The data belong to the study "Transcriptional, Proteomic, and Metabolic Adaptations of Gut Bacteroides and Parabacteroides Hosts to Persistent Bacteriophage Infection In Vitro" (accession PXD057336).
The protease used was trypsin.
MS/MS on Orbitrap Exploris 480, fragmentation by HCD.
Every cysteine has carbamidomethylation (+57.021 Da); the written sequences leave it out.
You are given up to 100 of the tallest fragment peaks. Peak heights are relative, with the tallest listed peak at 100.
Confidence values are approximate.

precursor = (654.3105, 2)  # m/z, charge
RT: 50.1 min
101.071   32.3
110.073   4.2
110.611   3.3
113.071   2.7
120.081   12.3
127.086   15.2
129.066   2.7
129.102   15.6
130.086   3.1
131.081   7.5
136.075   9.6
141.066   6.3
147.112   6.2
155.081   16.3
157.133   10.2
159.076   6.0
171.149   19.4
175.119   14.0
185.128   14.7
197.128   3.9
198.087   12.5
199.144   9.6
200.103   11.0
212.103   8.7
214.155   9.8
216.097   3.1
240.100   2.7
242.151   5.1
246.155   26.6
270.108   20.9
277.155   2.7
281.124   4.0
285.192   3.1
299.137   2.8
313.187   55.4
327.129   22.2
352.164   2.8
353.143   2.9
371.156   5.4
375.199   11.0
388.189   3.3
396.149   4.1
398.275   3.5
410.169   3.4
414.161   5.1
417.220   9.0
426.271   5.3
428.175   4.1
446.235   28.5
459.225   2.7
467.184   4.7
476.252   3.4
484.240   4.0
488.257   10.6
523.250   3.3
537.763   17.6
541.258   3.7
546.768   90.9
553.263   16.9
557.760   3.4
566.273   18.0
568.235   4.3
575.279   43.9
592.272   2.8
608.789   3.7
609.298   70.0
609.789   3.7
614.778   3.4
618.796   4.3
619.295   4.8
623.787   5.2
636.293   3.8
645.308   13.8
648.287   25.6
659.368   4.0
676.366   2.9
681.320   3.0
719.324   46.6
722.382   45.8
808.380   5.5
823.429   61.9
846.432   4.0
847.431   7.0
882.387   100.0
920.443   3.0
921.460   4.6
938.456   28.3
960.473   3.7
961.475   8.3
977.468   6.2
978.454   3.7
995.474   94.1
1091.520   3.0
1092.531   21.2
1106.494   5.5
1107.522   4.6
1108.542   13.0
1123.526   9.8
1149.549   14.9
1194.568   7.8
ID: ASGPGDTLYAEAR - 90%
Mods: none | Molecular formula: C55H86N16O21 | Monoisotopic mass: 1306.6153 Da | Backbone bonds with an ion: 12 of 12 | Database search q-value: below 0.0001
Assigned peaks: y1 at 175.12, y2 at 246.16, y3 at 375.20, y4 at 446.24, y5 at 609.30, y6 at 722.38, y7 at 823.43, y8 at 938.46, y9 at 995.47, y10 at 1092.53, y10²⁺ at 546.77, y11 at 1149.55, y11²⁺ at 575.28, y12²⁺ at 618.80, b2 at 159.08, b3 at 216.10, y5-NH3 at 592.27, y8-H2O at 920.44, y9-H2O at 977.47, y9-NH3 at 978.45, y10-H2O²⁺ at 537.76, y11-H2O²⁺ at 566.27, y12-H2O²⁺ at 609.79, b2-H2O at 141.07, b3-H2O at 198.09, b5-H2O at 352.16, b6-H2O at 467.18, b7-H2O at 568.24, b8-H2O at 681.32, a2 at 131.08, precursor-H2O²⁺ at 645.31, internal GP-CO at 127.09, internal GP at 155.08, internal GPG at 212.10, internal PGD at 270.11, internal LY at 277.16, internal SGPG at 299.14, internal GPGD at 327.13, internal PGDT at 371.16, internal PGDTL at 484.24, Y immonium at 136.08, y12²⁺ 13C at 619.30
Probable second peptide in the scan: IAQIYACAGANR, charge 2, m/z 654.33; its peaks: b2 at 185.13, b3 at 313.19, y4 at 417.22, b4 at 426.27, y5 at 488.26, y6 at 648.29, y7 at 719.32, y8 at 882.39, y10 at 1123.53, y11 at 1194.57